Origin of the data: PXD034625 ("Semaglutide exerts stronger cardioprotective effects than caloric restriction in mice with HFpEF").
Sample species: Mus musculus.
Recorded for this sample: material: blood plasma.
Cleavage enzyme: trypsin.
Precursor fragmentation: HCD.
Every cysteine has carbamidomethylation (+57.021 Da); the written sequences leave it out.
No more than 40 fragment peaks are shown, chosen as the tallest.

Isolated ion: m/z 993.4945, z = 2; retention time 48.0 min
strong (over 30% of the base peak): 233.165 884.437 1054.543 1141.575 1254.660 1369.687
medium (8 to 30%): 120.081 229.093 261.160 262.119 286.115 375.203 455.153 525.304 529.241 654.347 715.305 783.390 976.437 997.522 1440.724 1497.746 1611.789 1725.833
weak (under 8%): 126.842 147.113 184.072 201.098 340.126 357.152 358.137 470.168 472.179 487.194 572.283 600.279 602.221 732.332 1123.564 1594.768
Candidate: IFNNGADLSGITEEN(-nh3)APLK [moderate]
Annotated peaks: 120.081 -> F immonium, 147.113 -> y1, 201.098 -> internal NN-CO, 229.093 -> internal NN, 233.165 -> a2, 261.160 -> b2, 262.119 -> internal FN, 286.115 -> internal NNG, 357.152 -> internal NNGA, 358.137 -> internal NGAD, 375.203 -> b3, 525.304 -> y5, 529.241 -> b5-NH3, 600.279 -> b6-NH3, 654.347 -> y6, 715.305 -> b7-NH3, 732.332 -> b7, 783.390 -> y7, 884.437 -> y8, 997.522 -> y9, 1054.543 -> y10, 1123.564 -> y11-H2O, 1141.575 -> y11, 1254.660 -> y12, 1369.687 -> y13, 1440.724 -> y14, 1497.746 -> y15, 1594.768 -> y16-NH3, 1611.789 -> y16, 1725.833 -> y17